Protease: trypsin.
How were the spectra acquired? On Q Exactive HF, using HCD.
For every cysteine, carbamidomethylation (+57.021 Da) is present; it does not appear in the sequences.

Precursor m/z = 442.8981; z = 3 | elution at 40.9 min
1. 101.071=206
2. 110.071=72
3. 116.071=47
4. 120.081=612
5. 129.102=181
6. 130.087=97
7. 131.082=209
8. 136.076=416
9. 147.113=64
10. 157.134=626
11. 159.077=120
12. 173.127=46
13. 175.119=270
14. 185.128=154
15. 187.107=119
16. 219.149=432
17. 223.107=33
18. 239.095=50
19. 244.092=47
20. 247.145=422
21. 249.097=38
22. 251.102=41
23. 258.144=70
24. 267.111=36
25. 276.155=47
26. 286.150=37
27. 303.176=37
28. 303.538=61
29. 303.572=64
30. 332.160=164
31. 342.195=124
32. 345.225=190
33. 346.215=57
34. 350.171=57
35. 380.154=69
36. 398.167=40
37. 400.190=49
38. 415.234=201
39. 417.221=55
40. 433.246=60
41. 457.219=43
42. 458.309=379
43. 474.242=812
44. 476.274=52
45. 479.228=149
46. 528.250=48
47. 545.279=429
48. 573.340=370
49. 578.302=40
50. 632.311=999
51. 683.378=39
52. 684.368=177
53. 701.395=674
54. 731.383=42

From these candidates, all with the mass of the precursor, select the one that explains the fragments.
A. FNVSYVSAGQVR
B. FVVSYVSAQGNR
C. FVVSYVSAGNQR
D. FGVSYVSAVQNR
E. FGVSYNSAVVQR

Pick C, FVVSYVSAGNQR.

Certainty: 99%
Ions assigned:
175.119 y1
303.176 y2
417.221 y3
474.242 y4
545.279 y5
632.311 y6
731.383 y7
247.145 b2
346.215 b3
433.246 b4
286.150 y2-NH3
400.190 y3-NH3
457.219 y4-NH3
528.250 y5-NH3
415.234 b4-H2O
578.302 b5-H2O
219.149 a2
131.082 int. SA-CO
159.077 int. SA
187.107 int. VS
223.107 int. SY-CO
251.102 int. SY
258.144 int. VSA
332.160 int. VSY-H2O
350.171 int. VSY
101.071 Q immonium
120.081 F immonium
136.076 Y immonium